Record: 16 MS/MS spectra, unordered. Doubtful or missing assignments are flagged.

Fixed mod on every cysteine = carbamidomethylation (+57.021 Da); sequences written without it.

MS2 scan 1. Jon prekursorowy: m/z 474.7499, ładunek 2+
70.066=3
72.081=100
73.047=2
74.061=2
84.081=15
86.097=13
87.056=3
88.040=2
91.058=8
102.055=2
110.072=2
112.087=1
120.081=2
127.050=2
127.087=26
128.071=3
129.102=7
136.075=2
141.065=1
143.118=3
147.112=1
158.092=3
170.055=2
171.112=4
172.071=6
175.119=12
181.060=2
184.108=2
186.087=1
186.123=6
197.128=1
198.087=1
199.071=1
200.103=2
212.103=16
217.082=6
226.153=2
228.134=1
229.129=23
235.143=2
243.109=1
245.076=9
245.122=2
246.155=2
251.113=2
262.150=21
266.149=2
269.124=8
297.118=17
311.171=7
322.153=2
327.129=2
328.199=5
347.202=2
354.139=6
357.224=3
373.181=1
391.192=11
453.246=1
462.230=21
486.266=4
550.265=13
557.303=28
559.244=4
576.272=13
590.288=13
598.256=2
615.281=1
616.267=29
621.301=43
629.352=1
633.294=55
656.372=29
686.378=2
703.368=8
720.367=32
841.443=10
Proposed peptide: GK[+43.0058]VAEVM[+15.9949]R (prob. 75%); [+43.0058]-GKVAEVM[+15.9949]R (prob. 15%)
Same sequence; the site is what is uncertain.
Protein: NAD-specific glutamate dehydrogenase (gdhB, Q9HZE0)
Annotated peaks (top candidate):
72.081: immonium V
102.055: immonium E
112.087: immonium R-NH3
158.092: y1-NH3
175.119: y1
212.103: b2-NH3
229.129: b2
311.171: b3-NH3
322.153: y2
328.199: b3
357.224: y3-CH4SO
486.266: y4-CH4SO
550.265: y4
557.303: y5-CH4SO
621.301: y5
656.372: y6-CH4SO
720.367: y6

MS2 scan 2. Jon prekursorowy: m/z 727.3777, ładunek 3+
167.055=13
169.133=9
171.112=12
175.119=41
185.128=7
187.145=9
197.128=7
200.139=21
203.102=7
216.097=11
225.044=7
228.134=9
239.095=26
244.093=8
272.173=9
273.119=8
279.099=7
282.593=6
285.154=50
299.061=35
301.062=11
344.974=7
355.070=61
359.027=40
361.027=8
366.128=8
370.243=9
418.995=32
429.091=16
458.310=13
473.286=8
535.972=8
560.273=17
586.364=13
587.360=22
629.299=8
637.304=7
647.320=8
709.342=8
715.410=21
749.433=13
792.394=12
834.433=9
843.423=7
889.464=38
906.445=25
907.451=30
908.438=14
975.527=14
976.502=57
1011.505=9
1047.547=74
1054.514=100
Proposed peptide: GSIFNQSGQLVASSSQEGLIR at M+2 (prob. 90%)
Modified residues: none
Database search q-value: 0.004
Protein: Acyl-CoA thioesterase 2 (tesB, A0A069Q2Q3)
Annotated peaks:
175.119: y1
273.119: QSG internal
458.310: y4
587.360: y5
629.299: b6-H2O
647.320: b6
715.410: y6
889.464: y8
976.502: y9
1047.547: y10

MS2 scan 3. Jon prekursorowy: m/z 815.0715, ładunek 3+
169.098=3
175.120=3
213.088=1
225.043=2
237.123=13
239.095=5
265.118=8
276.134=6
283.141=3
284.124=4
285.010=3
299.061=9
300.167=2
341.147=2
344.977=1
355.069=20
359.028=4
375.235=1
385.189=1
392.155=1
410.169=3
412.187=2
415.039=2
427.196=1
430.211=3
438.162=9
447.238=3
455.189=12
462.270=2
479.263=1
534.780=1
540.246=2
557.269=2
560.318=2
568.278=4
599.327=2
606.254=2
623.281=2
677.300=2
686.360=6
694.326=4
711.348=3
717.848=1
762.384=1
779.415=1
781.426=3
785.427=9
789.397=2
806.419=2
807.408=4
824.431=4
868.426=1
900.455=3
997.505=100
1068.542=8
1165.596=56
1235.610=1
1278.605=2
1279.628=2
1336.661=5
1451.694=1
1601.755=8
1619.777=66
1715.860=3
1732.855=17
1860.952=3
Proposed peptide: TYFQK[+43.0058]LPADGNPAPDVSHSTVR (prob. 90%)
Modified residues: carbamylation on K5
Precursor error: -0.0 ppm
Annotated peaks:
169.098: PA internal
175.120: y1
213.088: PD internal
237.123: a2
265.118: b2
276.134: FQ internal
283.141: NPA internal
284.124: PAD internal
300.167: y5^2+
341.147: PADG internal
375.235: y3
412.187: b3
447.238: FQK[+43.0058] internal
455.189: PADGN internal
462.270: y4
534.780: y10^2+
540.246: b4
560.318: FQK[+43.0058]L internal
599.327: y5
623.281: PDVSHS internal
686.360: y6
694.326: b5-NH3
711.348: b5
785.427: y7
806.419: b6-H2O
807.408: b6-NH3
824.431: b6
900.455: y8
997.505: y9
1068.542: y10
1165.596: y11
1278.605: b11
1279.628: y12
1336.661: y13
1451.694: y14
1601.755: y16-H2O
1619.777: y16
1732.855: y17

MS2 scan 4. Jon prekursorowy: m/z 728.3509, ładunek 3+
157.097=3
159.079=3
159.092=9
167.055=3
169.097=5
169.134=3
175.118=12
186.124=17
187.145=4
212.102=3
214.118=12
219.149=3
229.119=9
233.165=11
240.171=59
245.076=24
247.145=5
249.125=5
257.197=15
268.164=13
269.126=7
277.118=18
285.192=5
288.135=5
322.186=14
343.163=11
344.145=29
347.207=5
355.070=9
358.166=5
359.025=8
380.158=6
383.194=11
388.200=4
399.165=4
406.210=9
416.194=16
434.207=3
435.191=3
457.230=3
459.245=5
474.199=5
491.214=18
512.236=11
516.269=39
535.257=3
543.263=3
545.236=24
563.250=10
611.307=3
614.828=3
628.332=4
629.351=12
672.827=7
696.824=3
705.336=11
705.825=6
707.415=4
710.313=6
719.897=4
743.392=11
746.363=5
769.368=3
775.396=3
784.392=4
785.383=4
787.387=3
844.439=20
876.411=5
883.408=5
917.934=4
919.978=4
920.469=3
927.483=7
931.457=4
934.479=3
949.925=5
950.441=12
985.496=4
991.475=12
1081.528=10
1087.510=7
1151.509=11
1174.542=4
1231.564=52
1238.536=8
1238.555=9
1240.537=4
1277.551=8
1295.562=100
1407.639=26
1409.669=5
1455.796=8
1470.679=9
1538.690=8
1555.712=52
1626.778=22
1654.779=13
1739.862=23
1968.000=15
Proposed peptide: K[+43.0058]IDEVFIGSCM[+15.9949]TNIGHFR (prob. 70%); [+43.0058]-KIDEVFIGSCM[+15.9949]TNIGHFR (prob. 20%)
Same sequence; the site is what is uncertain.
Protein: Aconitate hydratase B (acnB, Q9I2V5)
Annotated peaks (top candidate):
175.118: y1
257.197: a2
268.164: b2-NH3
285.192: b2
322.186: y2
344.145: DEV internal
383.194: b3-NH3
388.200: b6^2+
457.230: IDEV internal
459.245: y3
491.214: DEVF internal
512.236: b4-NH3
516.269: y4
611.307: b5-NH3
628.332: b5
629.351: y5
743.392: y6
775.396: b6
844.439: y7
883.408: y15-H2O^2+
917.934: y16-CH4SO^2+
927.483: b8-H2O
949.925: y16^2+
991.475: y8
1087.510: y9-CH4SO
1151.509: y9
1174.542: b10-H2O
1231.564: y11-CH4SO
1238.536: y10
1277.551: y11-H2O
1295.562: y11
1538.690: y13-NH3
1555.712: y13
1654.779: y14

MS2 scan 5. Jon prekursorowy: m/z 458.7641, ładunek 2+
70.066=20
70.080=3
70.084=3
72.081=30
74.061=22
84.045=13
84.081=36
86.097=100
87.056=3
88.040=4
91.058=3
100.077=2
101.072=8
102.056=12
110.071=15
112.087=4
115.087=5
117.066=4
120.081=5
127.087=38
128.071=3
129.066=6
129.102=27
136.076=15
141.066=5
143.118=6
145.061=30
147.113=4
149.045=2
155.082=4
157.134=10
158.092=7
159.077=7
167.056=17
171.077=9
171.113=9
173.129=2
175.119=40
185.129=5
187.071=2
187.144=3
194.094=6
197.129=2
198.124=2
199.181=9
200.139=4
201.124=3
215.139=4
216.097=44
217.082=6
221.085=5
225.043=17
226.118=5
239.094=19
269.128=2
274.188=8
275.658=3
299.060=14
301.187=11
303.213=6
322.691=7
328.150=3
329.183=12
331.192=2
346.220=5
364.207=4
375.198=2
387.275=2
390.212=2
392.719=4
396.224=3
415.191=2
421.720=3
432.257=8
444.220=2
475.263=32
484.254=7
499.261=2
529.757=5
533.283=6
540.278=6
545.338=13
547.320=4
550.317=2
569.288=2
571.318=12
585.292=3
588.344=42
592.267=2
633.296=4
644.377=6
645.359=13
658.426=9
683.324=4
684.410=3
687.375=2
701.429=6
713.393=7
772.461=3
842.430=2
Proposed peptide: SGALIEK[+43.0058]R (prob. 85%)
Modified residues: carbamylation on K7
Precursor error: -0.1 ppm
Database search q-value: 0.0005
Protein: Leucine--tRNA ligase (leuS, Q9HX33)
Annotated peaks:
84.045: immonium E-H2O
86.097: immonium L/I
102.056: immonium E
112.087: immonium R-NH3
117.066: a2
145.061: b2
158.092: y1-NH3
175.119: y1
216.097: b3
301.187: a4
329.183: b4
346.220: y2
475.263: y3
571.318: b6
588.344: y4
684.410: y5-NH3
701.429: y5
772.461: y6

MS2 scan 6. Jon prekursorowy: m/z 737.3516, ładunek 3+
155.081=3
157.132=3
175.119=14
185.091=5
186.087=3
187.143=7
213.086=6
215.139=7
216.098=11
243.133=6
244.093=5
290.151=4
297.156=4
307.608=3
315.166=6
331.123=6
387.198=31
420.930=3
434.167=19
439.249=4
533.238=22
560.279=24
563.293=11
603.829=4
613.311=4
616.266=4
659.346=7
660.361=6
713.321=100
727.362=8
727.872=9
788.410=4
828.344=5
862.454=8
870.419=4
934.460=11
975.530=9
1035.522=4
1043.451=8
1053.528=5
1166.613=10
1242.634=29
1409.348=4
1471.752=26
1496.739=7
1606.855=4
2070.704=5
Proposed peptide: EGGVGGRPIETLSQDPGGDPDR at M+1 (prob. 90%)
Modified residues: none
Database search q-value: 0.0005
Protein: Aliphatic amidase expression-regulating protein (amiC, P27017)
Annotated peaks:
155.081: PG internal
175.119: y1
185.091: DP-CO internal
187.143: TL-CO internal
213.086: DP internal
215.139: TL internal
216.098: a3
243.133: IE internal
244.093: b3
290.151: y2
331.123: SQD internal
387.198: y3
613.311: b7
616.266: y6
713.321: y7
828.344: y8
934.460: b10-H2O
1035.522: b11-H2O
1043.451: y10
1053.528: b11
1166.613: b12
1496.739: b15

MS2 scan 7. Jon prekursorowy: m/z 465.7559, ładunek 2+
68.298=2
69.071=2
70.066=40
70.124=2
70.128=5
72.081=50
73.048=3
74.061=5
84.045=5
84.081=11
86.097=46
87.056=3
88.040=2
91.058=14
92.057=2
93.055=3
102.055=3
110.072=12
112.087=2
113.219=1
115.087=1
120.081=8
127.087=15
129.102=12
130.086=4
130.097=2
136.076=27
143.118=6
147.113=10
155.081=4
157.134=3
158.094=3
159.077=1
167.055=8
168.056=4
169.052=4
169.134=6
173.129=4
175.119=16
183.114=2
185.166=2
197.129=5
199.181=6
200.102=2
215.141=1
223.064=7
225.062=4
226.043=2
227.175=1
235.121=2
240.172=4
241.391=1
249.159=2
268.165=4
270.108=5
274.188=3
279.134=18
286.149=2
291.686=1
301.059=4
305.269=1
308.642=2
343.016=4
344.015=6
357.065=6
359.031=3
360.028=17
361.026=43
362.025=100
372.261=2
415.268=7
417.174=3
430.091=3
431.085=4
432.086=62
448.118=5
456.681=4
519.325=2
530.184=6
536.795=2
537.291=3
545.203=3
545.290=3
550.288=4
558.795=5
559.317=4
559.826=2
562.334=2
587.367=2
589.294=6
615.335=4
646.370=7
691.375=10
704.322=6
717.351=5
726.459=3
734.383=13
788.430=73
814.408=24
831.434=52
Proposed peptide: VPGDFPK[+43.0058]K (prob. 90%)
Modified residues: carbamylation on K7
Precursor error: +0.2 ppm
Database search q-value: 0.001
Protein: 5-aminovalerate aminotransferase DavT (davT, Q9I6M4)
Annotated peaks:
70.066: immonium P
72.081: immonium V
84.081: immonium K-NH3
88.040: immonium D
120.081: immonium F
129.102: y1-H2O
130.086: y1-NH3
147.113: y1
169.134: a2
197.129: b2
270.108: PGD internal
415.268: y3
417.174: PGDF internal
562.334: y4
717.351: y6-NH3
734.383: y6
814.408: y7-NH3
831.434: y7

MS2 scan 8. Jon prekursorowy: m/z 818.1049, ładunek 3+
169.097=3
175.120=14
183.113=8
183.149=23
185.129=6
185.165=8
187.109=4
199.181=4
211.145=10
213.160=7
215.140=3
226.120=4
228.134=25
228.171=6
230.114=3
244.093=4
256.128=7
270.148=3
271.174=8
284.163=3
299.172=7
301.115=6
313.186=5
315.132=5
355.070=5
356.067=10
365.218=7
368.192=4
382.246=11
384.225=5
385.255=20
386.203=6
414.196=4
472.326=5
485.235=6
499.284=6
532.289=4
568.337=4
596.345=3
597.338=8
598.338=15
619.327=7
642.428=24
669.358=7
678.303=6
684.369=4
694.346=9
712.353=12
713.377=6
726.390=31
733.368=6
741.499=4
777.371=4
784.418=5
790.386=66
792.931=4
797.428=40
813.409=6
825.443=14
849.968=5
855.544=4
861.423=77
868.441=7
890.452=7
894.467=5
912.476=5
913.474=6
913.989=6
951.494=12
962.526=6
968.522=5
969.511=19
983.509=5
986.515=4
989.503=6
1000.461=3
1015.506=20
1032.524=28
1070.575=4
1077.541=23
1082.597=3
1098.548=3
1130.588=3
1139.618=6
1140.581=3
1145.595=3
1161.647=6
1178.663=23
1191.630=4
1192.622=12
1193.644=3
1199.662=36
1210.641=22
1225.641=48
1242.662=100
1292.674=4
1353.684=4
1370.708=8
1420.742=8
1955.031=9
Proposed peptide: ALQAIEGLKGDNEEQ[+0.9840]NVGIALLR (prob. 65%); ALQAIEGLKGDNEEQN[+0.9840]VGIALLR (prob. 10%); ALQAIEGLKGDN[+0.9840]EEQNVGIALLR (prob. 5%)
Same sequence; the site is what is uncertain.
Protein: Chaperonin GroEL (groEL, P30718)
Annotated peaks (top candidate):
175.120: y1
185.129: b2
271.174: y2-NH3
313.186: b3
384.225: b4
472.326: y4
642.428: y6
741.499: y7
790.386: b15-H2O^2+
855.544: y8
913.989: y17^2+
969.511: y18-H2O^2+
1070.575: y20^2+
1130.588: b22-H2O^2+
1139.618: b22^2+
1192.622: b12-H2O
1210.641: b12
1225.641: y11-NH3
1242.662: y11

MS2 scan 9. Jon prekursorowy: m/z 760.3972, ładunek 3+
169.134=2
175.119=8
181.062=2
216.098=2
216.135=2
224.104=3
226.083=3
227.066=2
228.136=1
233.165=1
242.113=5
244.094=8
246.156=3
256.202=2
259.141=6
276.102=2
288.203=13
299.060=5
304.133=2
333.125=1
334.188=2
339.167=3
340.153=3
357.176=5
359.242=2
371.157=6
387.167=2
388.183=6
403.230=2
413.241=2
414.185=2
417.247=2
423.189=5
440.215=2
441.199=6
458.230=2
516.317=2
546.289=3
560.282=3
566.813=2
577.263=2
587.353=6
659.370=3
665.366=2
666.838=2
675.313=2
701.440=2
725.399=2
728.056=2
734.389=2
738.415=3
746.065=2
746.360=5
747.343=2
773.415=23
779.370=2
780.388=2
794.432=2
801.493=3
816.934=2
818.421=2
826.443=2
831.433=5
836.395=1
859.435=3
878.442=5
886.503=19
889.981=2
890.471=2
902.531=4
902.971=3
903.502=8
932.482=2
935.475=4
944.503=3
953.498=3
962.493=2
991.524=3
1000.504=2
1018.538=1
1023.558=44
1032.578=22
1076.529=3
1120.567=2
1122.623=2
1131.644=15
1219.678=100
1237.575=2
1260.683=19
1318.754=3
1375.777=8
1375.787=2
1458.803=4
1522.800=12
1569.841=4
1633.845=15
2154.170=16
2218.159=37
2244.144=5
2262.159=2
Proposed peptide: QDLTK[+43.0058]QM[+15.9949]GVPVHINIEEIR (prob. 90%)
Modified residues: carbamylation on K5 and oxidation on M7
Precursor error: -1.8 ppm
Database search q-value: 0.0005
Protein: Small ribosomal subunit protein uS3 (rpsC, Q9HWE1)
Annotated peaks:
175.119: y1
216.098: a2
226.083: b2-H2O
227.066: b2-NH3
228.136: IN internal
244.094: b2
276.102: QM[+15.9949] internal
288.203: y2
304.133: M[+15.9949]GV internal
333.125: QM[+15.9949]G internal
334.188: PVH internal
339.167: b3-H2O
340.153: b3-NH3
357.176: b3
417.247: y3
440.215: b4-H2O
441.199: b4-NH3
458.230: b4
546.289: y4
659.370: y5
773.415: y6
816.934: y14-H2O^2+
886.503: y7
902.971: y15-NH3^2+
953.498: y16-NH3^2+
1018.538: y17^2+
1023.558: y8
1122.623: y9
1219.678: y10
1318.754: y11
1375.777: y12
1458.803: y13-CH4SO
1522.800: y13
1633.845: y14-NH3

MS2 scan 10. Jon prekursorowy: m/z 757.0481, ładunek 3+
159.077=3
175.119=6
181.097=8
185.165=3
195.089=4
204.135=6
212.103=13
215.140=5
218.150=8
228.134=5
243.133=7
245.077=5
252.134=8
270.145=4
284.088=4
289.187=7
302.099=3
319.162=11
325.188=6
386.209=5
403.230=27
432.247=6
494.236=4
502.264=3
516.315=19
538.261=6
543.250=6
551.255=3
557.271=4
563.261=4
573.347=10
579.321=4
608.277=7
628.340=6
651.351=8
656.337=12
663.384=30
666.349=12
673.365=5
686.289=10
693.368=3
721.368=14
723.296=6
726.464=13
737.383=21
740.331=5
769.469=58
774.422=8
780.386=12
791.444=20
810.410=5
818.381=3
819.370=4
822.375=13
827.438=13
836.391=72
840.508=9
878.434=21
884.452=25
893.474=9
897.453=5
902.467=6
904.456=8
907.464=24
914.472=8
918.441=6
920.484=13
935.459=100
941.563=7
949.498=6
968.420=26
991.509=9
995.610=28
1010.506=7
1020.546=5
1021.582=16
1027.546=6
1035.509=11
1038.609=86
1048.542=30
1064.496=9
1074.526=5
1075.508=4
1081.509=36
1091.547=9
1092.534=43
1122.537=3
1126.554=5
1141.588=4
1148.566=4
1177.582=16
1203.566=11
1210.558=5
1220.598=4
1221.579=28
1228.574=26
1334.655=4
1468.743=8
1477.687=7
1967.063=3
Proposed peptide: unknown

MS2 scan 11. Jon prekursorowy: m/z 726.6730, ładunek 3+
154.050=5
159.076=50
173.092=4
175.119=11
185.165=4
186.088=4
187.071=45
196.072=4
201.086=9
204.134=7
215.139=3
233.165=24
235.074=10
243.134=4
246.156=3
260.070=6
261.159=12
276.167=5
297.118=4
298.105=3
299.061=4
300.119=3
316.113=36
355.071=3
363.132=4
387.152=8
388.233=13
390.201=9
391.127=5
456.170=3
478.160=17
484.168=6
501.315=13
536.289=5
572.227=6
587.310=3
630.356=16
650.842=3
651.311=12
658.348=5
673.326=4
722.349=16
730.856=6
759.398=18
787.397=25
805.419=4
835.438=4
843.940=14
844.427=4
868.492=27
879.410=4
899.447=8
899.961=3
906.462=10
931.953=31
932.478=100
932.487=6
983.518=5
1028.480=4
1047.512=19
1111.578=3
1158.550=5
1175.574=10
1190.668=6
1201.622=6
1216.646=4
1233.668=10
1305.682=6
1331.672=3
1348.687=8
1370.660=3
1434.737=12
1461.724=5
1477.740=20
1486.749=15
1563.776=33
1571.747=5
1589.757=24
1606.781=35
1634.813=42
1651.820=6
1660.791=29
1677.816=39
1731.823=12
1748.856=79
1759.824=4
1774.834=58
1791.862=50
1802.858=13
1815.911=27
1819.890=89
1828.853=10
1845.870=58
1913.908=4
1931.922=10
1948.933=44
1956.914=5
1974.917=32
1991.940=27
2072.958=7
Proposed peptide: DAEANAEEDRK[+43.0058]FEELAAAR (prob. 75%)
Annotated peaks:
159.076: a2
173.092: AE-CO internal
175.119: y1
186.088: AN internal
187.071: b2
201.086: AE internal
215.139: EL-CO internal
243.134: EL internal
246.156: y2
298.105: b3-H2O
316.113: b3
387.152: b4
388.233: y4
484.168: b5-NH3
501.315: y5
572.227: b6
630.356: y6
730.856: y12-NH3^2+
759.398: y7
906.462: y8
931.953: y16^2+
1216.646: y10-NH3
1233.668: y10
1331.672: y11-NH3
1348.687: y11
1477.740: y12
1589.757: y13-NH3
1606.781: y13
1660.791: y14-NH3
1677.816: y14
1774.834: y15-NH3
1791.862: y15
1845.870: y16-NH3
1974.917: y17-NH3
1991.940: y17

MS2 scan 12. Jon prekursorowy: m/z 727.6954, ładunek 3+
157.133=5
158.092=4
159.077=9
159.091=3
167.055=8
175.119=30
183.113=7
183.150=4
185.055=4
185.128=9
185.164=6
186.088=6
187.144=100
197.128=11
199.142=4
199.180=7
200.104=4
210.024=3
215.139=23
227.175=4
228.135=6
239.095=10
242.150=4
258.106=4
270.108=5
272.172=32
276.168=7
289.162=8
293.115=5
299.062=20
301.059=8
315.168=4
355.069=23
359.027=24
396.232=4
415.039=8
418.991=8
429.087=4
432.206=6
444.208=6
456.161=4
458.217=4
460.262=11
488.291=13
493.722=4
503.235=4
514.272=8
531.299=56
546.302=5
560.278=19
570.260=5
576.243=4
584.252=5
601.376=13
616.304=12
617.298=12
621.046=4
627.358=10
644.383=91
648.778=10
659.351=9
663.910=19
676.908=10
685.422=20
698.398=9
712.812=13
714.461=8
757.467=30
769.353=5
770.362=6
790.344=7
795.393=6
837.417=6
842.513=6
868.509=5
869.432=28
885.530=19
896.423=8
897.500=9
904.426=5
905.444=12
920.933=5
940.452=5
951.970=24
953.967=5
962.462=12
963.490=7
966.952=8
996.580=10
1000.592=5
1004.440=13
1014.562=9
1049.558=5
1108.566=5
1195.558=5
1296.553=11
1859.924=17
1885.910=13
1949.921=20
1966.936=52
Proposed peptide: TLNDM[+15.9949]RQEYEQLIAK[+43.0058]NR (prob. 90%)
Modified residues: oxidation on M5 and carbamylation on K15
Precursor error: -0.0 ppm
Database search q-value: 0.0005
Protein: Keratin, type I cytoskeletal 9 (KRT9, P35527)
Annotated peaks:
157.133: IA-CO internal
158.092: y1-NH3
175.119: y1
185.128: IA internal
187.144: a2
197.128: b2-H2O
199.180: LI-CO internal
215.139: b2
227.175: LI internal
228.135: LN internal
242.150: QL internal
258.106: QE internal
289.162: y2
293.115: EY internal
444.208: b4
460.262: y3
493.722: b8-H2O^2+
514.272: y4-NH3
531.299: y4
584.252: b9^2+
627.358: y5-NH3
644.383: y5
648.778: b10^2+
712.812: b11^2+
757.467: y6
769.353: b12^2+
868.509: y7-NH3
869.432: y13^2+
885.530: y7
940.452: b8-CH4SO
1004.440: b8
1014.562: y8
1296.553: b10
1949.921: y15-NH3
1966.936: y15

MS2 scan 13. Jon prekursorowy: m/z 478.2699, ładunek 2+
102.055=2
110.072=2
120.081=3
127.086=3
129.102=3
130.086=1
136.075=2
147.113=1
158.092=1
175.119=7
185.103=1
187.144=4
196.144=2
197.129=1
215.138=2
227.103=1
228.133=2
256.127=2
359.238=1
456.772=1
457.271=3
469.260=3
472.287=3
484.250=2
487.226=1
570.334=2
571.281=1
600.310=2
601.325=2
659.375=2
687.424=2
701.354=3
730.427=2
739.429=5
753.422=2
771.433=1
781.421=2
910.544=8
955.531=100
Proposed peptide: [+27.9949]-RAVESPLR (prob. 35%)
Annotated peaks:
102.055: immonium E
158.092: y1-NH3
175.119: y1
185.103: b1
228.133: y4-NH3^2+
469.260: p-H2O^2+
472.287: y4
484.250: b4
571.281: b5
601.325: y5
753.422: y7-H2O
771.433: y7
781.421: b7
955.531: p

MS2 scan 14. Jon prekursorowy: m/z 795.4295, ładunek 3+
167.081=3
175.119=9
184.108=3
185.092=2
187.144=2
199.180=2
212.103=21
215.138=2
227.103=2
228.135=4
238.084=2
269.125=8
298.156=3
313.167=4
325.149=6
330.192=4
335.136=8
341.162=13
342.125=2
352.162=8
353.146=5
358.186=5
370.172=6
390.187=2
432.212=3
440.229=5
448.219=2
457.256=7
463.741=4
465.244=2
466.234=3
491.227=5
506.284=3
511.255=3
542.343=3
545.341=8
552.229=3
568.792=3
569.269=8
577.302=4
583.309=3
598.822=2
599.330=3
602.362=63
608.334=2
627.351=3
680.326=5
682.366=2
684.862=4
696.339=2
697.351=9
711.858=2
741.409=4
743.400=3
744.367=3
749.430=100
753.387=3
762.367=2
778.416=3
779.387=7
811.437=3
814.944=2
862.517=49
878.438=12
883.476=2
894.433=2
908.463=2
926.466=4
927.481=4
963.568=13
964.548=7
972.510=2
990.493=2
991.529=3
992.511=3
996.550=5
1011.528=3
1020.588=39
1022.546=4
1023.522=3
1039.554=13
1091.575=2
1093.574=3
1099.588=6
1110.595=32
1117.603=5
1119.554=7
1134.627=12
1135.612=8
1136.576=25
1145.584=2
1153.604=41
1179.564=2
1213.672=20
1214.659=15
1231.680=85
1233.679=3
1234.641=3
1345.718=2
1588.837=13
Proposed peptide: K[+43.0058]WVKPEDLNPNGTLFGGSLLR (prob. 90%)
Modified residues: carbamylation on K1
Precursor error: +0.8 ppm
Annotated peaks:
175.119: y1
184.108: NP-CO internal
187.144: TL-CO internal
212.103: NP internal
215.138: TL internal
227.103: PE internal
228.135: LN internal
269.125: PNG internal
330.192: a2
341.162: b2-NH3
358.186: b2
370.172: PNGT internal
440.229: b3-NH3
457.256: b3
463.741: b7^2+
545.341: y5
568.792: b9-NH3^2+
577.302: b9^2+
602.362: y6
749.430: y7
753.387: b13-NH3^2+
778.416: y15-H2O^2+
811.437: b6
862.517: y8
908.463: b7-H2O
926.466: b7
963.568: y9
992.511: b18^2+
1020.588: y10
1022.546: b8-NH3
1039.554: b8
1117.603: y11-NH3
1134.627: y11
1136.576: b9-NH3
1153.604: b9
1213.672: y12-H2O
1214.659: y12-NH3
1231.680: y12
1345.718: y13

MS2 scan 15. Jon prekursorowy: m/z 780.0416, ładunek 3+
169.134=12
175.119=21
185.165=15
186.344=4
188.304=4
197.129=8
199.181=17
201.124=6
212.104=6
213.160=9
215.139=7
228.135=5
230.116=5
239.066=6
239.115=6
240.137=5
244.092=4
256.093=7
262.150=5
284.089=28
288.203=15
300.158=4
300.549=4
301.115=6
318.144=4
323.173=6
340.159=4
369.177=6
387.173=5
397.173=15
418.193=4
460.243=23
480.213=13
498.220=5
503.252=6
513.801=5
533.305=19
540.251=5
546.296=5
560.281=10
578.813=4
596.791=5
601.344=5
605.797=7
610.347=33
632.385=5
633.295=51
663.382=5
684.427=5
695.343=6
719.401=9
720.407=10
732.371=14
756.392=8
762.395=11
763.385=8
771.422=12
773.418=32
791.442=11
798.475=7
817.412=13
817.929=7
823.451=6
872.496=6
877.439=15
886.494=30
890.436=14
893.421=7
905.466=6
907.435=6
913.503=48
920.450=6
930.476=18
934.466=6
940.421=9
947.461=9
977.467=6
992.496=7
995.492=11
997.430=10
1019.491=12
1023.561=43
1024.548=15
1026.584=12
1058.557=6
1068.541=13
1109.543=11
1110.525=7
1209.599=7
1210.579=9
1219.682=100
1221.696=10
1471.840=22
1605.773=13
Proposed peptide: ERFESQYGLSAYDASVLSASR at M+2 (prob. 90%)
Modified residues: none
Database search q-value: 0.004
Protein: Aspartyl/glutamyl-tRNA(Asn/Gln) amidotransferase subunit B (gatB, Q9HVT7)
Annotated peaks:
175.119: y1
262.150: y2
533.305: y5
632.385: y6
719.401: y7
720.407: y7 M+1
773.418: y8-NH3
893.421: b16-H2O^2+
905.466: y9
940.421: b7
997.430: b8
1068.541: y10
1110.525: b9

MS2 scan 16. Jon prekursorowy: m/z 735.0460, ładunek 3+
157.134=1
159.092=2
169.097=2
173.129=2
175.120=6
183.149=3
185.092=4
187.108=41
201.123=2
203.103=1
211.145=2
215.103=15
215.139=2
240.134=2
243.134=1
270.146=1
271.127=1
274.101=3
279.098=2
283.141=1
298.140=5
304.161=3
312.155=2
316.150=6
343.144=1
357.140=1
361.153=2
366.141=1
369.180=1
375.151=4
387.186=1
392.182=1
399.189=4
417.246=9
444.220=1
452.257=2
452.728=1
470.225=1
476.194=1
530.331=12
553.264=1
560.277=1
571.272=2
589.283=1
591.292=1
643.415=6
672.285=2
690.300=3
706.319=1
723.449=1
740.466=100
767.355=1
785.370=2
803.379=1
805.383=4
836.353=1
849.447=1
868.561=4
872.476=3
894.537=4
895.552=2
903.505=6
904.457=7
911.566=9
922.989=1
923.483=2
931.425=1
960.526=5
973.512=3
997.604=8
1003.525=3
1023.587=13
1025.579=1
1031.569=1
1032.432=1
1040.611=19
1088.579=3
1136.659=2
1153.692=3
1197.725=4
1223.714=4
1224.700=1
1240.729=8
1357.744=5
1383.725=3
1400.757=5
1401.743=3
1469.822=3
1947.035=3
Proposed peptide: DVTTGDTLCSIEK[+43.0058]PIILER (prob. 90%)
Modified residues: carbamylation on K13
Precursor error: -1.8 ppm
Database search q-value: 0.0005
Protein: Elongation factor G 1 (fusA, Q9HWD2)
Annotated peaks:
173.129: VT-CO internal
175.120: y1
183.149: PI-CO internal
185.092: TT-H2O internal
187.108: a2
201.123: VT internal
203.103: TT internal
211.145: PI internal
215.103: b2
215.139: TL internal
243.134: IE internal
274.101: TGD internal
298.140: b3-H2O
304.161: y2
316.150: b3
343.144: LCS-H2O internal
361.153: LCS internal
375.151: TTGD internal
387.186: GDTL internal
399.189: b4-H2O
417.246: y3
530.331: y4
643.415: y5
672.285: b7-H2O
690.300: b7
740.466: y6
785.370: b8-H2O
803.379: b8
894.537: y7-NH3
911.566: y7
1023.587: y8-NH3
1032.432: b10-H2O
1040.611: y8
1136.659: y9-NH3
1153.692: y9
1240.729: y10
1383.725: y11-NH3
1400.757: y11

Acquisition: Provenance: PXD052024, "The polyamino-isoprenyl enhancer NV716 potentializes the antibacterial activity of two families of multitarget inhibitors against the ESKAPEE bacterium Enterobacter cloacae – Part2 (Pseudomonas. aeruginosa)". Species of origin: Pseudomonas aeruginosa BWHPSA046. The protease used was trypsin. The peptides were measured on Q Exactive Plus. The software merged each recognised isotope cluster into one peak at charge 1.